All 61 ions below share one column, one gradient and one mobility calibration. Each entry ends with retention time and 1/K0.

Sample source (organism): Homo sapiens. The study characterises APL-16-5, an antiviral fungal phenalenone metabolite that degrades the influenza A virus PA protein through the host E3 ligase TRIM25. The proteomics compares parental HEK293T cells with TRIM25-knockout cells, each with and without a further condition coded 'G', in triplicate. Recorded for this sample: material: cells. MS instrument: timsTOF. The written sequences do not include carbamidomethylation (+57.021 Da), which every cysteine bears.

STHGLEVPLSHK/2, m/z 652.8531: 17.7 min, 1/K0 0.979
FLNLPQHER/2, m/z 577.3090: 25.6 min, 1/K0 0.931
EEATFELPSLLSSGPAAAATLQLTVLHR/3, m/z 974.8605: 88.0 min, 1/K0 1.177
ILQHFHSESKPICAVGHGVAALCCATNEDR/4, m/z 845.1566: 35.4 min, 1/K0 1.068
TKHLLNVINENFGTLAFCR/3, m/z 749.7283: 60.7 min, 1/K0 0.935
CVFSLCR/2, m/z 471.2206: 35.7 min, 1/K0 0.826
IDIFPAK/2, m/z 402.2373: 41.7 min, 1/K0 0.765
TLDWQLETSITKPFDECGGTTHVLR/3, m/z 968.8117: 63.5 min, 1/K0 1.086
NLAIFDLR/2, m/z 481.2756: 64.2 min, 1/K0 0.846
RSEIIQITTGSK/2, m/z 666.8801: 24.2 min, 1/K0 0.959
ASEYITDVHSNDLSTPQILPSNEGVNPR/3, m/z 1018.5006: 52.4 min, 1/K0 1.050
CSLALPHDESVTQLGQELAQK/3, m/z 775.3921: 57.0 min, 1/K0 1.030
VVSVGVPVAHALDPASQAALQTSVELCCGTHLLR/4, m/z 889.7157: 75.2 min, 1/K0 1.079
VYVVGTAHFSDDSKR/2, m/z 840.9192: 21.5 min, 1/K0 1.163
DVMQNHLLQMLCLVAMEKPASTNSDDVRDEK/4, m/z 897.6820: 79.6 min, 1/K0 1.102
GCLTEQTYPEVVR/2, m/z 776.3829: 35.2 min, 1/K0 1.042
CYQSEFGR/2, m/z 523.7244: 15.3 min, 1/K0 0.865
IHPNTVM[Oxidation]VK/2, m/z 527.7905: 9.5 min, 1/K0 0.897
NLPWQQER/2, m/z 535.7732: 32.2 min, 1/K0 0.860
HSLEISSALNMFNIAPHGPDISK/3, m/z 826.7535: 70.0 min, 1/K0 1.027
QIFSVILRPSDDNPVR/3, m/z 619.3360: 55.5 min, 1/K0 0.862
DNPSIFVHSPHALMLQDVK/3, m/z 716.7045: 52.6 min, 1/K0 0.962
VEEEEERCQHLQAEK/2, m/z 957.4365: 7.3 min, 1/K0 1.143
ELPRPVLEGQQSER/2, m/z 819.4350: 25.9 min, 1/K0 1.075
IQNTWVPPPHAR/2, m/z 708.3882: 24.4 min, 1/K0 0.996
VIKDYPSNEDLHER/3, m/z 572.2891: 13.0 min, 1/K0 0.887
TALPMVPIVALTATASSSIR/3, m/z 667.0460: 87.4 min, 1/K0 1.021
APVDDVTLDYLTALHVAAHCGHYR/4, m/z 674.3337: 64.2 min, 1/K0 0.931
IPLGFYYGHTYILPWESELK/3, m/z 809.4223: 81.2 min, 1/K0 0.948
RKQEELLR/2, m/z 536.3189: 7.4 min, 1/K0 0.900
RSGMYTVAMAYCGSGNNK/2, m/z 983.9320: 30.2 min, 1/K0 1.157
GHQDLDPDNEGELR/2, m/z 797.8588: 16.4 min, 1/K0 1.028
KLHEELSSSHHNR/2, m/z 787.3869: 6.4 min, 1/K0 1.043
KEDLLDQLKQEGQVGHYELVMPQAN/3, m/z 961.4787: 66.7 min, 1/K0 1.027
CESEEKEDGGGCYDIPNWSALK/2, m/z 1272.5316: 50.9 min, 1/K0 1.286
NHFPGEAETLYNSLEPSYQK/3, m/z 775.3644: 51.6 min, 1/K0 0.917
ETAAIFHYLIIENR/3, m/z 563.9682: 66.7 min, 1/K0 0.823
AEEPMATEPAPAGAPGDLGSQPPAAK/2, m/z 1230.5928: 37.3 min, 1/K0 1.304
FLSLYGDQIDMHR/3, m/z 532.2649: 50.9 min, 1/K0 0.833
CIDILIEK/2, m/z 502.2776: 46.4 min, 1/K0 0.860
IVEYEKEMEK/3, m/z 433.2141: 15.4 min, 1/K0 0.783
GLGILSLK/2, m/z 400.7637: 53.4 min, 1/K0 0.790
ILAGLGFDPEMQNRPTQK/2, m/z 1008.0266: 49.1 min, 1/K0 1.208
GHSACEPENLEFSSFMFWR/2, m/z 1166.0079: 77.7 min, 1/K0 1.255
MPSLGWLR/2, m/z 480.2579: 60.4 min, 1/K0 0.831
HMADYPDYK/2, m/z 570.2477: 13.2 min, 1/K0 0.900
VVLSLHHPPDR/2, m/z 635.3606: 17.0 min, 1/K0 0.964
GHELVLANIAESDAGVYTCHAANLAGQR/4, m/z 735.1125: 56.7 min, 1/K0 0.983
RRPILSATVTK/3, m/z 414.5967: 11.0 min, 1/K0 0.773
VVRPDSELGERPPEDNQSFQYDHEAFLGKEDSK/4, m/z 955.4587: 36.8 min, 1/K0 1.079
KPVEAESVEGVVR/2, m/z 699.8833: 20.8 min, 1/K0 0.987
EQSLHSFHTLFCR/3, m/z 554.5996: 36.6 min, 1/K0 0.875
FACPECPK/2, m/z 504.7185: 13.8 min, 1/K0 0.816
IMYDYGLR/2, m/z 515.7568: 37.7 min, 1/K0 0.885
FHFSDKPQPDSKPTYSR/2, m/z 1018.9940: 15.8 min, 1/K0 1.171
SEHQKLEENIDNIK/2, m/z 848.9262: 16.3 min, 1/K0 1.140
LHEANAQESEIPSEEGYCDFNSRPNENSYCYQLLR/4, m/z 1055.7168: 49.9 min, 1/K0 0.967
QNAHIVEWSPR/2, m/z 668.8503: 29.6 min, 1/K0 0.970
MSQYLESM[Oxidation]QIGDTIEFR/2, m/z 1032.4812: 57.7 min, 1/K0 1.214
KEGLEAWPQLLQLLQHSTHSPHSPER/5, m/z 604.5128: 68.1 min, 1/K0 0.871
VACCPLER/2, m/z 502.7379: 13.7 min, 1/K0 0.856